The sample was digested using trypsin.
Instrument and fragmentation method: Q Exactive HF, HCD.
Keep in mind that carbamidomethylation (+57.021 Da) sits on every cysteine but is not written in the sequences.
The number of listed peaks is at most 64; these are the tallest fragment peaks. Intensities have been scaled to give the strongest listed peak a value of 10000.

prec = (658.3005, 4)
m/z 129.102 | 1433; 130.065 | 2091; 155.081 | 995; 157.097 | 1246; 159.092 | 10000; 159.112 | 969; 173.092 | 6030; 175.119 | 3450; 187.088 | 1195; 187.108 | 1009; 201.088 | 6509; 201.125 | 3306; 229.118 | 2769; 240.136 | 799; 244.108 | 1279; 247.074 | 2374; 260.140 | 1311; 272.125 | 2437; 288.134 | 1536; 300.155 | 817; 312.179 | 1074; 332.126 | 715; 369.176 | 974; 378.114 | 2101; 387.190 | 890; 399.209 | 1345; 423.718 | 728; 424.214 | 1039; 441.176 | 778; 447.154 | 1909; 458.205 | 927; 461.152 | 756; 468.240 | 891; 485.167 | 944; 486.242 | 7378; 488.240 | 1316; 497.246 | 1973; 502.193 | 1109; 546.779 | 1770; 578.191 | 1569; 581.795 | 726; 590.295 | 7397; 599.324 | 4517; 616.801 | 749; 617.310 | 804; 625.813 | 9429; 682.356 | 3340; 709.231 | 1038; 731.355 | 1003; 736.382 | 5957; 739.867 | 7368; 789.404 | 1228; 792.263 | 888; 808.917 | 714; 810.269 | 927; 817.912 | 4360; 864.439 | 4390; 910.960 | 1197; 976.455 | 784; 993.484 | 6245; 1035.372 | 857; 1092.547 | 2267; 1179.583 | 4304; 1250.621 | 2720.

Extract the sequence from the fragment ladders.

The precursor at m/z 658.3005 with charge 4+ has a neutral mass of 2629.173 Da.

Beginning at water plus a proton (19.018), read the y ions from the C-terminus:
y1 175.119: +156.101 = R
y2 312.179: +137.060 = H
y3 399.209: +87.030 = S
y4 486.242: +87.033 = S
y5 599.324: +113.082 = L/I
y6 736.382: +137.058 = H
y7 864.439: +128.057 = Q
y8 993.484: +129.045 = E
y9 1092.547: +99.063 = V
y10 1179.583: +87.036 = S
y11 1250.621: +71.038 = A
From the final y ion to the whole peptide (MH+): 1379.56 = a gap, not read here

We read the b series from the N-terminus, starting from a proton (1.007):
b2 201.088: +200.081 = a gap consistent with A + E
b3 332.126: +131.038 = M
b4 447.154: +115.028 = D
b5 578.191: +131.037 = M
b6 709.231: +131.040 = M

b 709.231 plus y 1250.621 differs from the neutral mass plus two protons by 671.34 = a gap, not read here

Putting the steps together: [gap 200.081]MDMM[gap 671.34]ASVEQHLSSHR. This is not a full sequence. Mass does not tell L from I, so L stands for either.

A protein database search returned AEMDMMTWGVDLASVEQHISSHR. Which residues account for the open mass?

Gap 200.081 -> AE (200.080)
Gap 671.34 -> TWGVDL (671.328)
Its calculated mass is 2629.172 Da, and the precursor gives 2629.173.

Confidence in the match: almost certain, 99%
Peak labels: 129.102 -> internal-GV-28, 157.097 -> internal-GV, 159.092 -> W immonium, 159.112 -> internal-SV-28, 173.092 -> a2, 175.119 -> y1, 187.108 -> internal-SV, 201.088 -> b2, 201.125 -> internal-IS, 229.118 -> internal-DL, 244.108 -> internal-WG, 247.074 -> internal-MD, 260.140 -> internal-TW-28, 272.125 -> internal-GVD, 288.134 -> internal-TW, 300.155 -> internal-DLA, 312.179 -> y2, 332.126 -> b3, 378.114 -> internal-MDM, 399.209 -> y3, 423.718 -> y7-18^2, 424.214 -> y7-17^2, 447.154 -> b4, 458.205 -> internal-WGVD, 486.242 -> y4, 488.240 -> y8-18^2, 497.246 -> y8^2, 546.779 -> y9^2, 578.191 -> b5, 590.295 -> y10^2, 599.324 -> y5, 616.801 -> y11-18^2, 625.813 -> y11^2, 682.356 -> y12^2, 709.231 -> b6, 731.355 -> y13-17^2, 736.382 -> y6, 739.867 -> y13^2, 789.404 -> y14^2, 792.263 -> b7-18, 808.917 -> y15-18^2, 817.912 -> y15^2, 864.439 -> y7, 910.960 -> y16^2, 976.455 -> y8-17, 993.484 -> y8, 1035.372 -> b9-18, 1092.547 -> y9, 1179.583 -> y10, 1250.621 -> y11